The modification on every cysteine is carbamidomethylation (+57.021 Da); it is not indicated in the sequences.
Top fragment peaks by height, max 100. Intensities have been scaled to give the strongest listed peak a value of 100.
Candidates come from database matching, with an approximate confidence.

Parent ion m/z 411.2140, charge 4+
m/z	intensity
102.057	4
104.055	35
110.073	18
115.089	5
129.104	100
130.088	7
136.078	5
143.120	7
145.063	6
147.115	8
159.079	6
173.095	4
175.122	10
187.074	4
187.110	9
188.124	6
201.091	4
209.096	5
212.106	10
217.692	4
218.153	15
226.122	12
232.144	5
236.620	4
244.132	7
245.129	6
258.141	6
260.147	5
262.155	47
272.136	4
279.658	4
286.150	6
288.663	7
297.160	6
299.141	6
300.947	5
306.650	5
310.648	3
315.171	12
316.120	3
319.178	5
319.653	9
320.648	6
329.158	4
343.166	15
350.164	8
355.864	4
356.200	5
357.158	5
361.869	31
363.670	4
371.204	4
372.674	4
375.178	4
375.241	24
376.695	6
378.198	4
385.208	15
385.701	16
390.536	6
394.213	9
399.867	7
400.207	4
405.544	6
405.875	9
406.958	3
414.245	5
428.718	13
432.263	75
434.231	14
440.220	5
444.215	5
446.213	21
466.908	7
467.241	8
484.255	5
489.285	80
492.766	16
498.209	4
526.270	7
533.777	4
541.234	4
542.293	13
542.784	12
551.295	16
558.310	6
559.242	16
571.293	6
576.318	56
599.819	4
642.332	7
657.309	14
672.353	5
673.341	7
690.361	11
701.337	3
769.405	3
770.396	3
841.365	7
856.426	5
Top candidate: DKAEDVKDVAHSEAK (very high, 99%)
Modifications: none | Molecular formula: C68H112N20O27 | Calculated mass: 1640.8006 Da | Error: +16.0 ppm | Matched intensity: 33% | Bond coverage: 12 of 14 | Order not fixed by the main ion series: D1-K2, S12-E13
Fragment assignments: 147.115 is y1, 218.153 is y2, 434.231 is y4, 571.293 is y5, 286.150 is y5++, 642.332 is y6, 371.204 is y7++, 856.426 is y8, 428.718 is y8++, 492.766 is y9++, 542.293 is y10++, 361.869 is y10+++, 599.819 is y11++, 400.207 is y11+++, 466.908 is y13+++, 244.132 is b2, 315.171 is b3, 444.215 is b4, 559.242 is b5, 129.104 is y1-H2O, 130.088 is y1-NH3, 484.255 is y9-NH3++, 226.122 is b2-H2O, 297.160 is b3-H2O, 541.234 is b5-H2O, 406.958 is parent-NH3++++, 316.120 is AED internal, 102.057 is imm(E), 110.073 is imm(H), 467.241 is y13+++ M+1

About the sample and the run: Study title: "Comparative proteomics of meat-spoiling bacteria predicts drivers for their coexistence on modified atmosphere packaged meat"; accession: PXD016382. Conditions of this sample: material: bacterial cells; medium: meat simulation medium; time: exponential growth phase. Digestion of the proteins employed trypsin. Instrument = Q Exactive HF-X; fragmentation = HCD.